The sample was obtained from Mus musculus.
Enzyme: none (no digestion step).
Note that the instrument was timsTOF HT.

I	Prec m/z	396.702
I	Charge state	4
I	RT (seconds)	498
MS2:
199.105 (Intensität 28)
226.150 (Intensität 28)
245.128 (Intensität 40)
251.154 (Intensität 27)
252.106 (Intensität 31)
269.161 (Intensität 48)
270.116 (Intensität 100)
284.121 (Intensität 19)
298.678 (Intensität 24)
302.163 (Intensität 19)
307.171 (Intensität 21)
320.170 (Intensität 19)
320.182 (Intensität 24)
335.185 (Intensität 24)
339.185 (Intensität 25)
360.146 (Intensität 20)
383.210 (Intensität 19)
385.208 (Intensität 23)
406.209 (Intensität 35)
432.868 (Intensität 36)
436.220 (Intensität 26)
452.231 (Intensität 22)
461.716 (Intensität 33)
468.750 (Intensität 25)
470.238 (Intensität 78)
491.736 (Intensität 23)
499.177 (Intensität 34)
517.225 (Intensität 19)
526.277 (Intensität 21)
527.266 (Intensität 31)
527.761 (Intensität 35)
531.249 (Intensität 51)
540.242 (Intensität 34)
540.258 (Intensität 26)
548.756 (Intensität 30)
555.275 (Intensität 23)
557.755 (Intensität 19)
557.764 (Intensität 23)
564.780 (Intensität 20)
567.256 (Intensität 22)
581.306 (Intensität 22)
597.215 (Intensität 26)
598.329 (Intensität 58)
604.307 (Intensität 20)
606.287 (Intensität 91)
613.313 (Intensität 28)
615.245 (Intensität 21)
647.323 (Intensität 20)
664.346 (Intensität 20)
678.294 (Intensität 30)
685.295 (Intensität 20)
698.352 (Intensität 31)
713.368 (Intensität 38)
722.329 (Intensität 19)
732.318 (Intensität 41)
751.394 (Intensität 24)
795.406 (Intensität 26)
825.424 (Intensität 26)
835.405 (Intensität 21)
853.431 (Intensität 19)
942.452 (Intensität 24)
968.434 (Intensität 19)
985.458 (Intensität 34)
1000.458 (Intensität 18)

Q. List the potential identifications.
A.
1. FPKPEGSQDKSLHN	99%

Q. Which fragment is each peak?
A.
y2 270.116
y3 383.210
y4 470.238
y5 598.329
y6 713.368
y9 985.458
y10^2+ 557.764
y11^2+ 606.287
b2 245.128
b8^2+ 436.220
y4-H2O 452.231
y10-H2O^2+ 548.756
b5-H2O 581.306
b8-H2O 853.431
b9-H2O 968.434